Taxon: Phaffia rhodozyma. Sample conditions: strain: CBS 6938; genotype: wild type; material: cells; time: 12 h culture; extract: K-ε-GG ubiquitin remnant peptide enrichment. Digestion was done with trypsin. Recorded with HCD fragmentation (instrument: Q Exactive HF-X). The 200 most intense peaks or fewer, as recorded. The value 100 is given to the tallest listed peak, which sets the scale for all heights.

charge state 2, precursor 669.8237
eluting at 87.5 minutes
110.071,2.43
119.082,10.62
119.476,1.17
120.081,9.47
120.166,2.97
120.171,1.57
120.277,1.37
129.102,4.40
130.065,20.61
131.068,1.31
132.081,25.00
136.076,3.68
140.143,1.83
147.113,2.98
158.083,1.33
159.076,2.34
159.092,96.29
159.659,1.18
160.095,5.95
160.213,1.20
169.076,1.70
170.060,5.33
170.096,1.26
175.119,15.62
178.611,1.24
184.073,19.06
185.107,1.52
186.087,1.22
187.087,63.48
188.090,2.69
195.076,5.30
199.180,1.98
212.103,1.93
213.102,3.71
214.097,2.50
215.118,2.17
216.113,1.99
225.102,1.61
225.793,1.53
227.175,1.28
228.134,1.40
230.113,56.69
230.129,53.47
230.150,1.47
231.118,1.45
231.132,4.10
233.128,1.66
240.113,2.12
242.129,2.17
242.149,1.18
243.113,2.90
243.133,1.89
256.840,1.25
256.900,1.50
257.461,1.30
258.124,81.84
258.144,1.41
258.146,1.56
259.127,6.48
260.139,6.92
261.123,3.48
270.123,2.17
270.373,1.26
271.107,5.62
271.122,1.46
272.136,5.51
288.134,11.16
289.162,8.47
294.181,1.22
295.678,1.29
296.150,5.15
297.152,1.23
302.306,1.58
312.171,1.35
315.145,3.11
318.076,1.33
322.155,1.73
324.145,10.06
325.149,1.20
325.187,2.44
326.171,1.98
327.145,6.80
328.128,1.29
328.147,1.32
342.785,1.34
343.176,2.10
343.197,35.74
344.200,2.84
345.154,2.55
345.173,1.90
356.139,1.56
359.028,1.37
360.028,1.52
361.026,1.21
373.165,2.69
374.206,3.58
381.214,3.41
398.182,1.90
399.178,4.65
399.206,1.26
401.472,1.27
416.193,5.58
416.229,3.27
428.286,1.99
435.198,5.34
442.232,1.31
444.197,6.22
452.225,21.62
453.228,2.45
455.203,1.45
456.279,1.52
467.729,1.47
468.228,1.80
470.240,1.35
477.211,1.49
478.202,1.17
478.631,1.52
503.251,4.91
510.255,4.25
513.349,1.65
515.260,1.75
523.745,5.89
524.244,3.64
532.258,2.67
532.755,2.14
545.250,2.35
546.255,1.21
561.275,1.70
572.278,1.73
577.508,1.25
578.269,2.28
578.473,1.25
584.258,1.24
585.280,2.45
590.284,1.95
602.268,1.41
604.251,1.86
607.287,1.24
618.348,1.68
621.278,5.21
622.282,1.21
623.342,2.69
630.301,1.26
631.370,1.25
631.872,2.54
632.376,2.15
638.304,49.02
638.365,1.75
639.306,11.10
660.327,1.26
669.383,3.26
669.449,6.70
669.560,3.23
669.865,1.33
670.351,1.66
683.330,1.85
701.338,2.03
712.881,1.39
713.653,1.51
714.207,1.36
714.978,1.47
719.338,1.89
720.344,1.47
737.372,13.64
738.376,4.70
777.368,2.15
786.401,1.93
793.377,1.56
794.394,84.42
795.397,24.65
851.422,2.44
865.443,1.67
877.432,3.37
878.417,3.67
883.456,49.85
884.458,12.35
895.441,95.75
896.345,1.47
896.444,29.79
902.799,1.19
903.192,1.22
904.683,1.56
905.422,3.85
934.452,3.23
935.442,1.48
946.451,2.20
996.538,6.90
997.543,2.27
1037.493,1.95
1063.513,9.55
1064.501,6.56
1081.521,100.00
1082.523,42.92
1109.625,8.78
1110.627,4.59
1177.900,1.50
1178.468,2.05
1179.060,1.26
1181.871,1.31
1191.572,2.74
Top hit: AWWTGVWYNR (0.99)
Modifications: none | Precursor error: +1.7 ppm | Explained intensity: 58% | Species: Phaffia rhodozyma | Residues whose order the peaks leave open: A1-W2
Assigned peaks: {"136.076": "imm. Y", "159.076": "internal TG", "159.092": "imm. W", "160.095": "imm. W 13C", "175.119": "y1", "230.129": "a2", "231.132": "a2 13C", "240.113": "b2-18", "258.124": "b2", "258.144": "internal TGV", "259.127": "b2 13C", "260.139": "internal WT-28", "270.123": "internal WT-18", "272.136": "y2-17", "288.134": "internal WT", "289.162": "y2", "327.145": "internal WTG-18", "328.147": "internal WTG-18 13C", "343.176": "internal GVW", "345.154": "internal WTG", "345.173": "internal WW-28", "373.165": "internal WW", "435.198": "y3-17", "452.225": "y3", "453.228": "y3 13C", "532.258": "y8-18^2", "532.755": "y8-18^2 13C", "545.250": "b4", "546.255": "b4 13C", "584.258": "b5-18", "602.268": "b5", "621.278": "y4-17", "622.282": "y4-17 13C", "638.304": "y4", "639.306": "y4 13C", "683.330": "b6-18", "701.338": "b6", "737.372": "y5", "738.376": "y5 13C", "777.368": "y6-17", "794.394": "y6", "795.397": "y6 13C", "877.432": "y7-18", "878.417": "y7-17", "895.441": "y7", "896.444": "y7 13C", "1063.513": "y8-18", "1064.501": "y8-17", "1081.521": "y8", "1082.523": "y8 13C"}
Probable second peptide in the scan: TQLIPYLESFK, 2+, precursor 669.87. Ions: y1 147.113, b2 230.113, y2 294.181, b3 343.197, y3 381.214, b4 456.279, y4 510.255, y5 623.342, y6 786.401, y7 883.456, y8 996.538, y9 1109.625